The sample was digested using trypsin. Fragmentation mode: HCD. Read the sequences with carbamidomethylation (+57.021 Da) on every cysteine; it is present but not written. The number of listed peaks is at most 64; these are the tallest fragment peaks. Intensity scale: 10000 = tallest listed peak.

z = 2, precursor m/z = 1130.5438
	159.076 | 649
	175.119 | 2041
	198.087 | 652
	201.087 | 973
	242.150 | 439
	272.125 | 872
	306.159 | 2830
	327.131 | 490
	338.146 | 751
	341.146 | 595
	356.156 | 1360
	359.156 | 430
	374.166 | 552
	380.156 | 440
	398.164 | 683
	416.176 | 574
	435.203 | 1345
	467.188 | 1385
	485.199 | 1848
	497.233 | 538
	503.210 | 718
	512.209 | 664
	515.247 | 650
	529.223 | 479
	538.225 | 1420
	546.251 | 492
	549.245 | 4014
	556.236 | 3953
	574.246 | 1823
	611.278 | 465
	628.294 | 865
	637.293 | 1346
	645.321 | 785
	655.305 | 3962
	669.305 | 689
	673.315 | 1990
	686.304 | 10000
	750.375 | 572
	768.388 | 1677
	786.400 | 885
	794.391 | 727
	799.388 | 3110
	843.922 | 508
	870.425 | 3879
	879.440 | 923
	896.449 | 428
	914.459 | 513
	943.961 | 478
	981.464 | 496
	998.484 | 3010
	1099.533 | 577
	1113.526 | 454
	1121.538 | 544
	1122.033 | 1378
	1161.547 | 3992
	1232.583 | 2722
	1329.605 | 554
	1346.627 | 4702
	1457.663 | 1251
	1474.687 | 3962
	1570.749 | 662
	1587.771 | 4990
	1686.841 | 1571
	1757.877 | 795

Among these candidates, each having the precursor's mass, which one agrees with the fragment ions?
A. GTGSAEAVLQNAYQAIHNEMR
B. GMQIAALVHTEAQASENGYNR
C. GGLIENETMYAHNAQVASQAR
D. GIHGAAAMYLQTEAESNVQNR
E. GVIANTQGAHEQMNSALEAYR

Answer: A, GTGSAEAVLQNAYQAIHNEMR.

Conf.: firm, 99%
Fragment ions:
  686.304 y5
  1587.771 y13
  1346.627 y11
  549.245 y4
  1161.547 y9
  655.305 b8-18
  1474.687 y12
  556.236 b7-18
  870.425 y7
  799.388 y6
  998.484 y8
  306.159 y2
  1232.583 y10
  175.119 y1
  673.315 b8
  485.199 b6-18
  574.246 b7
  768.388 b9-18
  1686.841 y14
  1122.033 precursor-17(2+)
  356.156 b5-18
  435.203 y3
  1457.663 y12-17
  201.087 internal-AE
  879.440 y15(2+)
  786.400 b9
  272.125 internal-AEA
  1757.877 y15
  645.321 a8
  794.391 y13(2+)
  503.210 b6
  1570.749 y13-17
  198.087 b3-18
  159.076 b2
  1099.533 b12
  1329.605 y11-17
  374.166 b5
  1121.538 precursor-18(2+)
  914.459 b10
  843.922 y14(2+)
  981.464 y8-17
  546.251 a7
  943.961 y16(2+)
  242.150 internal-LQ
  359.156 internal-SAEA
  896.449 b10-18